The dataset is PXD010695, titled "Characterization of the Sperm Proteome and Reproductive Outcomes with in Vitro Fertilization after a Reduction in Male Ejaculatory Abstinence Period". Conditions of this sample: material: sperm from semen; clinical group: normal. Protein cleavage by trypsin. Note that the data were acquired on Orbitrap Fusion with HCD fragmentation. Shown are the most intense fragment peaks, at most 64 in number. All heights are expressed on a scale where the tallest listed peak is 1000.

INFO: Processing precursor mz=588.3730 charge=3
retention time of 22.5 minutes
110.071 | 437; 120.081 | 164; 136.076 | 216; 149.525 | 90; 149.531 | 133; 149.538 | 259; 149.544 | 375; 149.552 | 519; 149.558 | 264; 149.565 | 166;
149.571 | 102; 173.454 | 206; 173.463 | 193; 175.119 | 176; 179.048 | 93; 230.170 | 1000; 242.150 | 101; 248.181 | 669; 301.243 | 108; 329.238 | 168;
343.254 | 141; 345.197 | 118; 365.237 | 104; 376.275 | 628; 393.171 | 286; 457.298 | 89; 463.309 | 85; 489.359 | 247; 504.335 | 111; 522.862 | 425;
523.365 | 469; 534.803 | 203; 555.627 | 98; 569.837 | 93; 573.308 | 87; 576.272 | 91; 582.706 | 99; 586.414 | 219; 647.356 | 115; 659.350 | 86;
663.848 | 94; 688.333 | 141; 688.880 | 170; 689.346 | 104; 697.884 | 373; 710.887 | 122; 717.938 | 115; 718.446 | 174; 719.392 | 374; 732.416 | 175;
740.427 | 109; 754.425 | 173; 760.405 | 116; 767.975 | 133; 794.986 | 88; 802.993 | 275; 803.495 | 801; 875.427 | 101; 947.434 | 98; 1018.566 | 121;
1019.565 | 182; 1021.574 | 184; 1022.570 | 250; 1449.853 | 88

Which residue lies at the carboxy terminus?
Residue: lysine (K).

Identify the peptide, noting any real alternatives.
(tmt)-VQFDTK(tmt)PLK(tmt) 99%

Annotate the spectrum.
376.275: y1 +K(tmt) | 489.359: y2 +L | 586.414: y3 +P | 522.862: y5++ +TK(tmt) | 717.938: y8++ +QFD | 329.238: b1 +(tmt)-V | 457.298: b2 +Q | 719.392: b4 +FD | 301.243: a1 | 120.081: Imm-F | 230.170: whole tag | 523.365: y5++ M+1 | 718.446: y8++ M+1

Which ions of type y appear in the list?
y1, y2, y3, y5 and y8.